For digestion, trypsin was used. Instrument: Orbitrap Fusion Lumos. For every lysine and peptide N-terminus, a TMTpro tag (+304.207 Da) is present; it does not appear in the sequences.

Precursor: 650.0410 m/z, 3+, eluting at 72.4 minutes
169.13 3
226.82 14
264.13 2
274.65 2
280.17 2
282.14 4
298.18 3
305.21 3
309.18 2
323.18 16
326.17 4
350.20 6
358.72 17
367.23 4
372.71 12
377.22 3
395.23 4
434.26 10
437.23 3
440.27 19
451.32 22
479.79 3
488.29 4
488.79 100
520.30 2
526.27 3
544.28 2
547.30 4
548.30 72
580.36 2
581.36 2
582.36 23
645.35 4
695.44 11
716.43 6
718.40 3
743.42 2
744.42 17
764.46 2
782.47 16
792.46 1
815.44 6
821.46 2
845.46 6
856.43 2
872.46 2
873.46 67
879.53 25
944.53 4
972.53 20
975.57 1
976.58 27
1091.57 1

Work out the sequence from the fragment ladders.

The precursor appears at m/z 650.0410 with charge 3+; its neutral mass is 1947.101 Da.

In the y series, reading runs from the C-terminus and begins at water plus a proton (19.018):
y1 451.32: +432.30 = K(+304.21)
y2 582.36: +131.04 = M
y3 695.44: +113.08 = L/I
y4 782.47: +87.03 = S
y5 879.53: +97.06 = P
y6 976.58: +97.05 = P
Between the last y ion and the whole peptide (MH+): 971.53 = an unread stretch

b series, read from the N-terminus, starting from a proton (1.007):
b1 434.26: +433.25 = E with the terminal +304.21
b2 548.30: +114.04 = N
b3 645.35: +97.05 = P
b4 744.42: +99.07 = V
b5 873.46: +129.04 = E
b6 972.53: +99.07 = V

We match the spectrum to ENPVEVPPSLMK, calculated mass 1947.100 Da. The steps do not tell L from I, so the letters chosen there are not shown by the ladders.

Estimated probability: 99%
Assigned peaks: 451.32 is y1+, 582.36 is y2+, 695.44 is y3+, 782.47 is y4+, 879.53 is y5+, 440.27 is y5++, 976.58 is y6+, 488.79 is y6++, 434.26 is b1+, 548.30 is b2+, 645.35 is b3+, 744.42 is b4+, 873.46 is b5+, 972.53 is b6+, 764.46 is y4-H2O+, 479.79 is y6-H2O++, 856.43 is b5-NH3+, 520.30 is a2+, 716.43 is a4+, 845.46 is a5+, 944.53 is a6+, 264.13 is int PPS-H2O, 280.17 is int PSL-H2O, 282.14 is int PPS, 298.18 is int PSL, 326.17 is int PVE, 395.23 is int PPSL, 526.27 is int PPSLM, 305.21 is tag ion